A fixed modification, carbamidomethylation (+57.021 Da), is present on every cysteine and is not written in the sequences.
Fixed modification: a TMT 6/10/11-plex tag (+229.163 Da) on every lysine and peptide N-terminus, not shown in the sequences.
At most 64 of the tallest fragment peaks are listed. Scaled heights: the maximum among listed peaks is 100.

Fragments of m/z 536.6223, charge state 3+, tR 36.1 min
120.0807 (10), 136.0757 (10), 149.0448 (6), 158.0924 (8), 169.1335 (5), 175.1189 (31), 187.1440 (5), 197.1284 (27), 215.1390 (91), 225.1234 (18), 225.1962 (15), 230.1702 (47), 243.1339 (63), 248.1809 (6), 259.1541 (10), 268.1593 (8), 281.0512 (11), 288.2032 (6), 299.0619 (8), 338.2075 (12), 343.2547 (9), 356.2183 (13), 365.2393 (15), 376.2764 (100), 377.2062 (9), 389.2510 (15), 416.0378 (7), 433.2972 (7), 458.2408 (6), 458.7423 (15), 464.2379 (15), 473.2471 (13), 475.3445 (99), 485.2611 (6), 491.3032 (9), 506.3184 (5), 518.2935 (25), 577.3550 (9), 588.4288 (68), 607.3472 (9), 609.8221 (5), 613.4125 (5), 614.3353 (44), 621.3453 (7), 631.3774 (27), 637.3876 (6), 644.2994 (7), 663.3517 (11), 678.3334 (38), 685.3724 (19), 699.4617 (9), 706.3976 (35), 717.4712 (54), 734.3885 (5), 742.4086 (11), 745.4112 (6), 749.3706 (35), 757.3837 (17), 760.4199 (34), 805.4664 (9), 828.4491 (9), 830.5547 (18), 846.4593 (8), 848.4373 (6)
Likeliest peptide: M[Oxidation]SVDAVEIETLR
Probability correct: 0.99
Could also be: none found
Formula: C65[13C]4H119N16[15N]O24S; Error: +0.7 ppm; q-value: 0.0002; Protein match: General transcription factor II-I (Gtf2i, Q5U2Y1); Location: 102-113; Organism: Rattus norvegicus; Neutral mass: 1606.845 Da
Labelled peaks:
120.0807 10 unknown
136.0757 10 unknown
149.0448 6 unknown
158.0924 8 y1-NH3
169.1335 5 unknown
175.1189 31 y1
187.1440 5 unknown
197.1284 27 unknown
215.1390 91 unknown
225.1234 18 unknown
225.1962 15 unknown
230.1702 47 whole tag
243.1339 63 unknown
248.1809 6 unknown
259.1541 10 unknown
268.1593 8 unknown
281.0512 11 unknown
288.2032 6 y2
299.0619 8 unknown
338.2075 12 unknown
343.2547 9 unknown
356.2183 13 unknown
365.2393 15 unknown
376.2764 100 unknown
377.2062 9 b1
389.2510 15 y3
416.0378 7 unknown
433.2972 7 unknown
458.2408 6 unknown
458.7423 15 unknown
464.2379 15 b2
473.2471 13 unknown
475.3445 99 unknown
485.2611 6 unknown
491.3032 9 unknown
506.3184 5 unknown
518.2935 25 y4
577.3550 9 unknown
588.4288 68 unknown
607.3472 9 unknown
609.8221 5 unknown
613.4125 5 unknown
614.3353 44 b4-CH4SO
621.3453 7 unknown
631.3774 27 y5
637.3876 6 unknown
644.2994 7 unknown
663.3517 11 unknown
678.3334 38 b4
685.3724 19 b5-CH4SO
699.4617 9 unknown
706.3976 35 unknown
717.4712 54 unknown
734.3885 5 unknown
742.4086 11 y6-H2O
745.4112 6 unknown
749.3706 35 b5
757.3837 17 unknown
760.4199 34 y6
805.4664 9 unknown
828.4491 9 unknown
830.5547 18 unknown
846.4593 8 unknown
848.4373 6 b6

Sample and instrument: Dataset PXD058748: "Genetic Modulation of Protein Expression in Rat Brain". Organism: Rattus norvegicus. Conditions of this sample: material: whole brain. The digestion used trypsin. Fragmentation: HCD; instrument: Orbitrap Fusion.